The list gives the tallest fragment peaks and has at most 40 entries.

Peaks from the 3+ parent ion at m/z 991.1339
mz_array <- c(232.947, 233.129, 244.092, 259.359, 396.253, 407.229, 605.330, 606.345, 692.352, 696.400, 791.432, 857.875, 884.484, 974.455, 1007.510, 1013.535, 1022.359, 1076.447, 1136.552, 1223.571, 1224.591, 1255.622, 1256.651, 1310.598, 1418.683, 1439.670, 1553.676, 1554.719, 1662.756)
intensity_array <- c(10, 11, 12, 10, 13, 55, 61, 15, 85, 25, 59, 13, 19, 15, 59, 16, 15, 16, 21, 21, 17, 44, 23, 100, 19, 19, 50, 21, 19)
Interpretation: LREPSLSTQNEYNESSESEVSPTPYK - 99%
Mods: none; Molecular formula: C126H195N33O50; Calculated monoisotopic mass: 2970.3731 Da; Matched intensity: 75%; Bond coverage: 13 of 25; Organism: Homo sapiens; Observed mass: 2970.380 Da
Interpreted peaks: internal NE (244.092); y3 (407.229); y5 (605.330); y6 (692.352); b6 (696.400); y7 (791.432); b8 (884.484); y9 (1007.510); y10 (1136.552); y11 (1223.571); b11 (1255.622); y12 (1310.598); b12 (1418.683); y13 (1439.670); y14 (1553.676)

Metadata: The sample material stems from Homo sapiens. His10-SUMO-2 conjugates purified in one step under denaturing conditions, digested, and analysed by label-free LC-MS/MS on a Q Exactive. Sample details: strain: U2OS; treatment: hydroxyurea; time: 2 h; extract: His10-SUMO-2 conjugate purification (denaturing). Proteolytic enzyme: trypsin. Precursor fragmentation: HCD.